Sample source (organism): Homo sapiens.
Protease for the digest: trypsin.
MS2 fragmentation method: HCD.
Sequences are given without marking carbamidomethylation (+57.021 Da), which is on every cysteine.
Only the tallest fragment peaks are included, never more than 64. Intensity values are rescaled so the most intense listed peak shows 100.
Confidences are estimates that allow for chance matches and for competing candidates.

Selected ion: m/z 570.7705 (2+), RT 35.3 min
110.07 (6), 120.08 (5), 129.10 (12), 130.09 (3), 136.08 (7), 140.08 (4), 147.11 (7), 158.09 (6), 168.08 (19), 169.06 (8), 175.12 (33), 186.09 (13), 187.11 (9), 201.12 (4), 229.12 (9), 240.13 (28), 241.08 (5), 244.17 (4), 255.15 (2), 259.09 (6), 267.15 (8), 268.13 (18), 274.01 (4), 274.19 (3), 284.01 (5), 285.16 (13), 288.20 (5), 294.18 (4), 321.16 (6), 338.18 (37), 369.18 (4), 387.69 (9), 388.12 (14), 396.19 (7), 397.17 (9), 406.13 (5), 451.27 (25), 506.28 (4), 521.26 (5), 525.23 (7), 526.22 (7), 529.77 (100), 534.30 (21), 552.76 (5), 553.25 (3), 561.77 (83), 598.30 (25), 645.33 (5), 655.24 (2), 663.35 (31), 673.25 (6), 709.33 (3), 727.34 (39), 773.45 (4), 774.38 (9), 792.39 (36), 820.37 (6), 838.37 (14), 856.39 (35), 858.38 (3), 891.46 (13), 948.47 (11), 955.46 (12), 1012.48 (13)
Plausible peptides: {"QGVEEM(ox)LYR": 0.99}
Formula: C48H77N13O17S
Precursor error: -1.5 ppm
Bond coverage: 8 of 8
Protein: Condensin-2 complex subunit G2 (NCAPG2, Q86XI2)
Taxon: Homo sapiens
Measured neutral mass: 1139.526 Da
Residues whose order the peaks leave open: none
Peak labels: 136.08 [imm. Y], 158.09 [a2], 168.08 [b2-H2O], 169.06 [b2-NH3], 175.12 [y1], 186.09 [b2], 201.12 [internal VE-CO], 229.12 [internal VE], 241.08 [internal EE-H2O], 259.09 [internal EE], 267.15 [b3-H2O], 268.13 [b3-NH3], 285.16 [b3], 321.16 [y2-NH3], 338.18 [y2], 388.12 [internal EEM(ox)-H2O], 396.19 [b4-H2O], 397.17 [b4-NH3], 406.13 [internal EEM(ox)], 451.27 [y3], 525.23 [b5-H2O], 526.22 [b5-NH3], 534.30 [y4-CH4SO], 561.77 [precursor-H2O^2+], 598.30 [y4], 663.35 [y5-CH4SO], 673.25 [b6-NH3], 709.33 [y5-H2O], 727.34 [y5], 792.39 [y6-CH4SO], 838.37 [y6-H2O], 856.39 [y6], 891.46 [y7-CH4SO], 955.46 [y7], 1012.48 [y8]